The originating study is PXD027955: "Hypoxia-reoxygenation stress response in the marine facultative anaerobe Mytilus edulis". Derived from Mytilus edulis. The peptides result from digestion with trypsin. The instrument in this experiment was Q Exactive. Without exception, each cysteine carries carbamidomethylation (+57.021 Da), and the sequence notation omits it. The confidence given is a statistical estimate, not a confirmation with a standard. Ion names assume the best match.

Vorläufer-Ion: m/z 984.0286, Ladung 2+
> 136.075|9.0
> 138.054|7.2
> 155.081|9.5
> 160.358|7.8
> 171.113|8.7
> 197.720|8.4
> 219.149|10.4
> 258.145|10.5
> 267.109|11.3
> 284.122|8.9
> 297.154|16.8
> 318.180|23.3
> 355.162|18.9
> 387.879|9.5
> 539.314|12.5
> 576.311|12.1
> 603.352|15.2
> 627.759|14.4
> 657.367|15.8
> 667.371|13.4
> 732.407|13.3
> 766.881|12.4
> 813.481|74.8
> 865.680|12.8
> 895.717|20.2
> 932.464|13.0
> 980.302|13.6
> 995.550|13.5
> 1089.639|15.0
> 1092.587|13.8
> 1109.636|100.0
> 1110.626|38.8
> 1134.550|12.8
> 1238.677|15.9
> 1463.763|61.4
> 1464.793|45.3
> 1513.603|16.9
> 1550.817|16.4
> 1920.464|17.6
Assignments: 603.352 = y(6), 813.481 = y(8) +PI, 1109.636 = y(11) +PAQ, 1238.677 = y(12) +E, 1463.763 = y(15) +PGA, 732.407 = y(15) 2+, 1550.817 = y(16) +S, 171.113 = b(2) +GL, 318.180 = b(3) +F, 258.145 = y(2)-NH3, 995.550 = y(10)-NH3, 1092.587 = y(11)-NH3, 155.081 = int. PG, 297.154 = int. PAQ, 355.162 = int. PGAE
Sequence: GLFVSPGAEPAQPIASAVQK
Assignment confidence: very likely
Next best: none
Mods: none; Elemental formula: C89H143N23O27; Monoisotopic mass: 1966.0524 Da; Error: -4.9 ppm; Bonds covered: 8 of 19; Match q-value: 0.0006; Source protein: DST (MEDL_9185, A0A8S3QHD7); Protein positions: 1757-1776; Observed mass: 1966.043 Da; Stretches of unproven order: G1-L2, P6-A8, P10-Q12, P13-I14, A15-K20